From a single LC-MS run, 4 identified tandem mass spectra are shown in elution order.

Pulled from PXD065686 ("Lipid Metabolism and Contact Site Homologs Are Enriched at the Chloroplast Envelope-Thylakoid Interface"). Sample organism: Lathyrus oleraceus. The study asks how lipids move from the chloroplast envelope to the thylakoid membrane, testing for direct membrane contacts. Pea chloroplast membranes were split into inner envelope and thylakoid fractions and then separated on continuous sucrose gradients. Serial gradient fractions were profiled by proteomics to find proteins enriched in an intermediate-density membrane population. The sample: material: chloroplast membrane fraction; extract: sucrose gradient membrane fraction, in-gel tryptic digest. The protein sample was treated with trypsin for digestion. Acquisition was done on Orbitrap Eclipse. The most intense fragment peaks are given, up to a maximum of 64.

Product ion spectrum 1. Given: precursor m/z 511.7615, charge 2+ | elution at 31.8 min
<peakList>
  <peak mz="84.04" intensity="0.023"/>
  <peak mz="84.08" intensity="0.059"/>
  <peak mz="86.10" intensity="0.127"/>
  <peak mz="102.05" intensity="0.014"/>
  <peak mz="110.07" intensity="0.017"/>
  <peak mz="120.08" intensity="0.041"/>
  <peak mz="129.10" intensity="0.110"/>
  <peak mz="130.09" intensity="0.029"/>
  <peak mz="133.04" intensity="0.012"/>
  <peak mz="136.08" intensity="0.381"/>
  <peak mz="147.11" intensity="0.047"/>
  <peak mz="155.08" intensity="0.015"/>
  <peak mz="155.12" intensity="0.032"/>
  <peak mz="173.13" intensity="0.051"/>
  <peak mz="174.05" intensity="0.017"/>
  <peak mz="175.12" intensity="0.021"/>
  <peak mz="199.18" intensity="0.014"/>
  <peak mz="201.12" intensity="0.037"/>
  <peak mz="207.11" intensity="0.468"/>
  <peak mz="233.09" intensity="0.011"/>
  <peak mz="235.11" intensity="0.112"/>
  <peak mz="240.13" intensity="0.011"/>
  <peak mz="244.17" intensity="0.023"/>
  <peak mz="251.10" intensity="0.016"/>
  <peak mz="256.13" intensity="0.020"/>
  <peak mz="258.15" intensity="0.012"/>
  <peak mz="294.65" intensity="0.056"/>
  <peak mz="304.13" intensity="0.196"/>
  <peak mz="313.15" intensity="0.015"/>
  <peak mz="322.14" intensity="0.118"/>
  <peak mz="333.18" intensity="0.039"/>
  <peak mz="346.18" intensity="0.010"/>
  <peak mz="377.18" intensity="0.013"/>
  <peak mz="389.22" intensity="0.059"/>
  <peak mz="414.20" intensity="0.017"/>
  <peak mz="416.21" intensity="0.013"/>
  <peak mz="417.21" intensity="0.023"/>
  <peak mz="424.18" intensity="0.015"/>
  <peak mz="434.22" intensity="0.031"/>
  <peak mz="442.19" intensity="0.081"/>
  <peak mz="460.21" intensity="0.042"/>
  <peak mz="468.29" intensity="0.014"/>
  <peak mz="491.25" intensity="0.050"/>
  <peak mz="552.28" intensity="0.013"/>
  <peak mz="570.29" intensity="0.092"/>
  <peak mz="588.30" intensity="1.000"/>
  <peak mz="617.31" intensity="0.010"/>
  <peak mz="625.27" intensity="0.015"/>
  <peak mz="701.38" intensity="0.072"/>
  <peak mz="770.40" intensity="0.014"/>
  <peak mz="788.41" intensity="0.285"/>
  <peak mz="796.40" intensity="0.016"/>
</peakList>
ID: AYSIPGTGEK (confidence 0.99)
Matched intensity: 90%; From protein: AB hydrolase-1 domain-containing protein (KIW84_046189, A0A9D4XN65); Protein's organism: Pisum sativum; Observed mass: 1021.508 Da
Explained peaks:
147.11: y1
333.18: y3
434.22: y4
491.25: y5
588.30: y6
294.65: y6++
701.38: y7
788.41: y8
235.11: b2
322.14: b3
129.10: y1-H2O
130.09: y1-NH3
258.15: y2-H2O
416.21: y4-H2O
570.29: y6-H2O
770.40: y8-H2O
304.13: b3-H2O
417.21: b4-H2O
207.11: a2
155.08: int PG
173.13: int SI-CO
201.12: int SI
233.09: int YS-H2O
251.10: int YS
256.13: int PGT
313.15: int PGTG
442.19: int PGTGE
84.04: immonium E-H2O
84.08: immonium K-NH3
86.10: immonium L/I
102.05: immonium E
136.08: immonium Y

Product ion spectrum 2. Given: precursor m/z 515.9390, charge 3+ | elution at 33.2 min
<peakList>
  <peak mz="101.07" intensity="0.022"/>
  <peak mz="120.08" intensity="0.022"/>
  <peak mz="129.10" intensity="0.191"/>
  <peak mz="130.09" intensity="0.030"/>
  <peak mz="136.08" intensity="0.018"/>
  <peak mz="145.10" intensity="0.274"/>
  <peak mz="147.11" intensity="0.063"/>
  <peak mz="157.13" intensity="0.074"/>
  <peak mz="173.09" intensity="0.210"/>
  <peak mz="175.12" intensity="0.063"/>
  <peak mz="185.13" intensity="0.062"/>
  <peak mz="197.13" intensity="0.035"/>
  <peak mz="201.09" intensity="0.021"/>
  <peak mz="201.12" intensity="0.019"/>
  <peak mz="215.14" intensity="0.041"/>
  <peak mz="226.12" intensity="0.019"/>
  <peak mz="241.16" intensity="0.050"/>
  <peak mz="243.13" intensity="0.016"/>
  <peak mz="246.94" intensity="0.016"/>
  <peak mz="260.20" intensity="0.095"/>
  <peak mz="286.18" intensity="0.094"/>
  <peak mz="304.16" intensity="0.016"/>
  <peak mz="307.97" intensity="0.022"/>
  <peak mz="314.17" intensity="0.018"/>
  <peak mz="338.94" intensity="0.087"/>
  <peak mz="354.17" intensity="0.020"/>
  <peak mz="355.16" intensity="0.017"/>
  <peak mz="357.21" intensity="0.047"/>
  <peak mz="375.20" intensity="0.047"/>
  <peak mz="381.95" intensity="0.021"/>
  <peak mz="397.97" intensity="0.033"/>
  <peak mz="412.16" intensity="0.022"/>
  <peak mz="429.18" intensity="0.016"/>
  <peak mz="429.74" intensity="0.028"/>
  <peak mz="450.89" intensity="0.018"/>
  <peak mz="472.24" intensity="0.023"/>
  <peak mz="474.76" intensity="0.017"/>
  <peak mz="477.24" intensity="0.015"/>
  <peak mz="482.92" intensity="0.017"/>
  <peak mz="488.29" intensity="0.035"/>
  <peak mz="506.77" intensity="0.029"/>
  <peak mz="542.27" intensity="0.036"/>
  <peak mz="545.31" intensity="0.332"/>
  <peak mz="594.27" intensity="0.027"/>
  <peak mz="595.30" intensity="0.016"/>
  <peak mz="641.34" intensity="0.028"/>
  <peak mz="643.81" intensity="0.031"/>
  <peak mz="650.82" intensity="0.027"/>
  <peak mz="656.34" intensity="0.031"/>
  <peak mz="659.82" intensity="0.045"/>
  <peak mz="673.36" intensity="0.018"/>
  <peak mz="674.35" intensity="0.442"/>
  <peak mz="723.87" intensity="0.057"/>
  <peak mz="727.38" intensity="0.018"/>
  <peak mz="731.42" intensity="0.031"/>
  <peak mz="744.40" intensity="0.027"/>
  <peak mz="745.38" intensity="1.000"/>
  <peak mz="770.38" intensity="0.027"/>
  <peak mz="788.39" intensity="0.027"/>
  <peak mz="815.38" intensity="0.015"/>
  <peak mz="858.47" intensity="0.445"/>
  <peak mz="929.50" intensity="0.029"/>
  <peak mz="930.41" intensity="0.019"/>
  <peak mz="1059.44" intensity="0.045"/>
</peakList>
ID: VKEDDEVDKLDIK (confidence 0.90)
Matched intensity: 14%; From protein: CCHC-type domain-containing protein (KIW84_043917, A0A9D5APQ1); Protein's organism: Pisum sativum; Observed mass: 1544.795 Da
Explained peaks:
147.11: y1
260.20: y2
595.30: y10++
659.82: y11++
723.87: y12++
482.92: y12+++
357.21: b3
472.24: b4
815.38: b7
930.41: b8
643.81: b11++
129.10: y1-H2O
130.09: y1-NH3
650.82: y11-H2O++

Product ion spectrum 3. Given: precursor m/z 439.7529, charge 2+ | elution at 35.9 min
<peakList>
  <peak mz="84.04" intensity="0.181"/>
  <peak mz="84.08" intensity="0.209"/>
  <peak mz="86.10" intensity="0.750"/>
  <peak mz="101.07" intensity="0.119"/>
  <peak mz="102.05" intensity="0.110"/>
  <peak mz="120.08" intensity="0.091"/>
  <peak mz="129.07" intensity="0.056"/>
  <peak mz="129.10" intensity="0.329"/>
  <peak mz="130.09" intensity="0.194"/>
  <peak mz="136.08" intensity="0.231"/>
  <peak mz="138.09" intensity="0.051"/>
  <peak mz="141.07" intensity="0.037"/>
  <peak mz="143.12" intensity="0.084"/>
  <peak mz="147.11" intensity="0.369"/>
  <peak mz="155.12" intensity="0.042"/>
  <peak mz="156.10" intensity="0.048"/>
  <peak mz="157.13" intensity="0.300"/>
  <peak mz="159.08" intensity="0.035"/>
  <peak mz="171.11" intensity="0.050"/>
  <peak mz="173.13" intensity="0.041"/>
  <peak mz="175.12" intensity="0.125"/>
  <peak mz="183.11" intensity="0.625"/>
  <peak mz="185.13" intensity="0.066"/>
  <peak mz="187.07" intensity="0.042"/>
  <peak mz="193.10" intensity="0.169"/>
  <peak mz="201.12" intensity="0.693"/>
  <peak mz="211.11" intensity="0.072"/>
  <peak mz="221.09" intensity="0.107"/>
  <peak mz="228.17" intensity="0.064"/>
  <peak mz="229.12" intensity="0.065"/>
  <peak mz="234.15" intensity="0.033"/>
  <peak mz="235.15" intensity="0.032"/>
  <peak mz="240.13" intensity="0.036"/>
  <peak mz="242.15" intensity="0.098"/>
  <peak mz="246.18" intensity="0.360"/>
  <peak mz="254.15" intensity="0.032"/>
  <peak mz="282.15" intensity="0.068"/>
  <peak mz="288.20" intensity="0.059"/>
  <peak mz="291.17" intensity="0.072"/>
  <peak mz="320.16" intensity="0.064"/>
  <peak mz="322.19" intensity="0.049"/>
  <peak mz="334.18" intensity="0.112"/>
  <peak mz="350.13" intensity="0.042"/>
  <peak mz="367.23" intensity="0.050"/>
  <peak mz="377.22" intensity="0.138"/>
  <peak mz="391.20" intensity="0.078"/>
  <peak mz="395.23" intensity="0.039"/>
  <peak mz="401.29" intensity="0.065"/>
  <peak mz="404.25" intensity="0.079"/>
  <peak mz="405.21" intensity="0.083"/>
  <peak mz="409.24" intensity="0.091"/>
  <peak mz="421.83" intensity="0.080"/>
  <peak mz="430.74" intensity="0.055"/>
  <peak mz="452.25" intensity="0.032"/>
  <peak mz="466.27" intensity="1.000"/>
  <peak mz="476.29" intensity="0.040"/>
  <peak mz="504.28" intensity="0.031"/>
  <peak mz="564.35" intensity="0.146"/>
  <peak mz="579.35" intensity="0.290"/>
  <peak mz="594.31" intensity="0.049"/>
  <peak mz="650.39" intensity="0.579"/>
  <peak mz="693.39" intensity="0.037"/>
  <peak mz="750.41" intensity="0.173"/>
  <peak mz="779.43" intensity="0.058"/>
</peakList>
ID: EVAIGYVK (confidence 0.99)
Matched intensity: 71%; From protein: RCK N-terminal domain-containing protein (KIW84_063574, A0A9D4W978); Protein's organism: Pisum sativum; Observed mass: 877.491 Da
Explained peaks:
147.11: y1
246.18: y2
409.24: y3
466.27: y4
579.35: y5
650.39: y6
229.12: b2
129.10: y1-H2O
130.09: y1-NH3
228.17: y2-H2O
211.11: b2-H2O
282.15: b3-H2O
395.23: b4-H2O
452.25: b5-H2O
102.05: a1
201.12: a2
143.12: int VA-CO
157.13: int AI-CO
171.11: int VA
185.13: int AI
193.10: int GY-CO
221.09: int GY
242.15: int AIG
320.16: int GYV
334.18: int IGY
405.21: int AIGY
84.04: immonium E-H2O
84.08: immonium K-NH3
86.10: immonium L/I
136.08: immonium Y

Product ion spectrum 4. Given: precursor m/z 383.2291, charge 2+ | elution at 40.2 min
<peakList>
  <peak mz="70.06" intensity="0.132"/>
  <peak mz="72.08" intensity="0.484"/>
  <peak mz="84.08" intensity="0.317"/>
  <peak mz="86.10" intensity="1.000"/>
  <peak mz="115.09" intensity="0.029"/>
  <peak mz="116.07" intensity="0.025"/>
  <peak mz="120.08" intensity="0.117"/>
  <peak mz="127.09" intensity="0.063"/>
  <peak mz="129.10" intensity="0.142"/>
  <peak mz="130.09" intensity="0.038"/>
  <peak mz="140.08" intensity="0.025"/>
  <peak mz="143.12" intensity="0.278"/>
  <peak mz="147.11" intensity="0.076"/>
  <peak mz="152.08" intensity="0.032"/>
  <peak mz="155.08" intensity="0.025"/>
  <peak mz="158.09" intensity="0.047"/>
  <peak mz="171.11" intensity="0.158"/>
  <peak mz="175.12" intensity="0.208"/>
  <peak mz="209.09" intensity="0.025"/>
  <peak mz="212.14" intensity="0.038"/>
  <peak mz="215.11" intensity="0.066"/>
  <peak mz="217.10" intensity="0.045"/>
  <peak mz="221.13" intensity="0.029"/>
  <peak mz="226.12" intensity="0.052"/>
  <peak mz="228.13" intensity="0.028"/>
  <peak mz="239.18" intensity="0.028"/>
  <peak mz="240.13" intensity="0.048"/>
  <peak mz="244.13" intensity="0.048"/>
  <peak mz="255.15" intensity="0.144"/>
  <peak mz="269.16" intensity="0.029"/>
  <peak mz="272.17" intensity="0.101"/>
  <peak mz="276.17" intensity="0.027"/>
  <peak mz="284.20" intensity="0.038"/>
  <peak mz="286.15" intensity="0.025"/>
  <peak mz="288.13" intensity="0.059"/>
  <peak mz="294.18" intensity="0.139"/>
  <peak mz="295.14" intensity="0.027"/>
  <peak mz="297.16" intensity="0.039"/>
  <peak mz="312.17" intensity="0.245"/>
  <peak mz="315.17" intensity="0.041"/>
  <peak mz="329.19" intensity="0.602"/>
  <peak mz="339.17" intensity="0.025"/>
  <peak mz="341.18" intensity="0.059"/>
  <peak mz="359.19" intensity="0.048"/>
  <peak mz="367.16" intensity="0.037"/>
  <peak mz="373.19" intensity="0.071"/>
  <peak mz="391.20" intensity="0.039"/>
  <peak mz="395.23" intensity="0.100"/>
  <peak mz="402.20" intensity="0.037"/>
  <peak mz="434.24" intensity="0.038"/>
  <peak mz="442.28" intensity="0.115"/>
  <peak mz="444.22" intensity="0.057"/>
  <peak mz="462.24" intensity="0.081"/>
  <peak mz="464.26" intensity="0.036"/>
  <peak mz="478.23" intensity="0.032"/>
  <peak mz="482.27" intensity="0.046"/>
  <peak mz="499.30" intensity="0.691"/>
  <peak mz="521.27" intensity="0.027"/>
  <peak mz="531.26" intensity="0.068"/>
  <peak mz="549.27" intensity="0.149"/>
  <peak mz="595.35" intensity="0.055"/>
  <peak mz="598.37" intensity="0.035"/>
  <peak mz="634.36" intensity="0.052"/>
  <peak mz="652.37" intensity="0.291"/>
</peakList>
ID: IGSLTFK (confidence 0.95)
Matched intensity: 39%; From protein: 1-deoxy-D-xylulose-5-phosphate reductoisomerase (KIW84_041834, A0A9D4XDR1); Protein's organism: Pisum sativum; Observed mass: 764.444 Da
Explained peaks:
147.11: y1
294.18: y2
395.23: y3
595.35: y5
652.37: y6
171.11: b2
129.10: y1-H2O
130.09: y1-NH3
276.17: y2-H2O
634.36: y6-H2O
240.13: b3-H2O
143.12: a2
359.19: int GSLT
84.08: immonium K-NH3
86.10: immonium L/I
120.08: immonium F
Probably mixed in: DKFSAVGLGPR, 3+, precursor 382.88. Ions: y1 175.12, b2 244.13, y2 272.17, y3 329.19, b3 391.20, y4 442.28, b4 478.23, y5 499.30, b5 549.27, y6 598.37